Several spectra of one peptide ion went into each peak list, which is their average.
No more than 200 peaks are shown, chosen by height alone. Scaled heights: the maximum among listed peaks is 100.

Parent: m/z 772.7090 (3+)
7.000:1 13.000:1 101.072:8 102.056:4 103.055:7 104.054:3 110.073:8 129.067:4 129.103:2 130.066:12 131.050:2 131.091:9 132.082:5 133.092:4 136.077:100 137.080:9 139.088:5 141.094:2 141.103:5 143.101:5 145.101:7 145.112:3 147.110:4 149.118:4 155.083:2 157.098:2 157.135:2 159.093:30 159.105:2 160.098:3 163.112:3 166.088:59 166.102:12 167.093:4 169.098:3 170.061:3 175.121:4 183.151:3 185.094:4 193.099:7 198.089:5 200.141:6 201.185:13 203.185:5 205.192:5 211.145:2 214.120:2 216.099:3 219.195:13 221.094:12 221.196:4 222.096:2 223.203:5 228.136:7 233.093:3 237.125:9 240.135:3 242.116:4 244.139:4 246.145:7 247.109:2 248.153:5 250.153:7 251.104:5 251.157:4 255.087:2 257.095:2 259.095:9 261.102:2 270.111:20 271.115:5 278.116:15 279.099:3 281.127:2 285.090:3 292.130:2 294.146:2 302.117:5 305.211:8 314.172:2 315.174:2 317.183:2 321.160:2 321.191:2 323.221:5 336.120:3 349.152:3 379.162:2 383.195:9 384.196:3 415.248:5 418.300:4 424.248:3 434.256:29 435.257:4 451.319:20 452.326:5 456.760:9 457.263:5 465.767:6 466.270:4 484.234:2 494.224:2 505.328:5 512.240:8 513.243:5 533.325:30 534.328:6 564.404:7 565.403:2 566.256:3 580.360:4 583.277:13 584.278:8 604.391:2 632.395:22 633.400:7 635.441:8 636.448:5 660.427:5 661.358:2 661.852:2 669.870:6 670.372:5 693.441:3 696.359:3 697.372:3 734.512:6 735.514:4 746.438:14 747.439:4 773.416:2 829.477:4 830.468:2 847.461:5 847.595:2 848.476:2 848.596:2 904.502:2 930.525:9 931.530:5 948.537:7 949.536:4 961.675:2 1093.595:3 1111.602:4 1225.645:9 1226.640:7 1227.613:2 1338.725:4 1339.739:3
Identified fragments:
166.088 → y1 +F
237.125 → y2 +A
294.146 → y3 +G
434.256 → b1 +(itraq8)-E
533.325 → b2 +V
632.395 → b3 +V
746.438 → b4 +N
948.537 → b6 +TT
1111.602 → b7 +Y
1225.645 → b8 +N
1338.725 → b9 +L
829.477 → b5-H2O
830.468 → b5-NH3
930.525 → b6-H2O
1093.595 → b7-H2O
505.328 → a2
604.391 → a3
101.072 → internal GA-CO
129.067 → internal GA
193.099 → internal YG-CO
198.089 → internal NT-H2O
200.141 → internal NL-CO
214.120 → internal VN
216.099 → internal NT
221.094 → internal YG
228.136 → internal NL
251.104 → internal DY-CO
278.116 → internal YN
279.099 → internal DY
292.130 → internal YGA
302.117 → internal WD
336.120 → internal DYG
349.152 → internal GYGA
379.162 → internal TYN
102.056 → imm(E)
136.077 → imm(Y)
159.093 → imm(W)
305.211 → tag ion
137.080 → imm(Y) iso1
160.098 → imm(W) iso1
167.093 → y1 iso1
222.096 → internal YG iso1
435.257 → b1 iso1
534.328 → b2 iso1
633.400 → b3 iso1
747.439 → b4 iso1
931.530 → b6-H2O iso1
949.536 → b6 iso1
1226.640 → b8 iso1
1339.739 → b9 iso1
Likeliest peptide: (itraq8)-EVVNTTYNLWDYGYGAF
Certainty: very high
PTMs: an iTRAQ 8-plex tag on the N-terminus
Formula: C102[13C]7H150N23[15N]O32
Monoisotopic mass: 2315.1053 Da
Matched intensity: 52%
Source protein: Outer membrane protein Slp (slp, P37194)
Organism: Escherichia coli
Order not shown by the fragments: W10-Y14

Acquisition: The sample was sourced from Escherichia coli. Fragmentation | HCD.